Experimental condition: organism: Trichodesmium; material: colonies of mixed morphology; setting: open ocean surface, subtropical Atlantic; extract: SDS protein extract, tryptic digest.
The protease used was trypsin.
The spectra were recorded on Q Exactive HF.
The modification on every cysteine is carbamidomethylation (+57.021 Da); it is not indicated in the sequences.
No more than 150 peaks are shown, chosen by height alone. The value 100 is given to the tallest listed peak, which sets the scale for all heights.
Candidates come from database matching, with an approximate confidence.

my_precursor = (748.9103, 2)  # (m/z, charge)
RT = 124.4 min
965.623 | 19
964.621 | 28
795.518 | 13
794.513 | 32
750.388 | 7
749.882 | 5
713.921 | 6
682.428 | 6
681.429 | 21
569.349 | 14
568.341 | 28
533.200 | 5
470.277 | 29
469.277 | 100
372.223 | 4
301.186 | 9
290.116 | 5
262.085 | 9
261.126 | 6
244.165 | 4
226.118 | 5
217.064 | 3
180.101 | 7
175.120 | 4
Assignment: AAM[Oxidation]NEGLLIVPAGPK 99%
Mods: oxidation on M3; Monoisotopic mass: 1495.8069 Da; Cleavages seen: 9 of 14; Order taken from the database: A1-M3, N4-E5, G6-L7, P14-K15
Marked peaks: 469.277 (y5), 794.513 (y8), 470.277 (y5 M+1), 964.621 (y10), 568.341 (y6), 681.429 (y7), 965.623 (y10 M+1), 569.349 (y6 M+1), 795.518 (y8 M+1), 301.186 (y3), 262.085 (int M[Oxidation]N), 682.428 (y7 M+1), 533.200 (b5), 290.116 (b3), 226.118 (b3-CH4SO), 372.223 (y4), 244.165 (y2)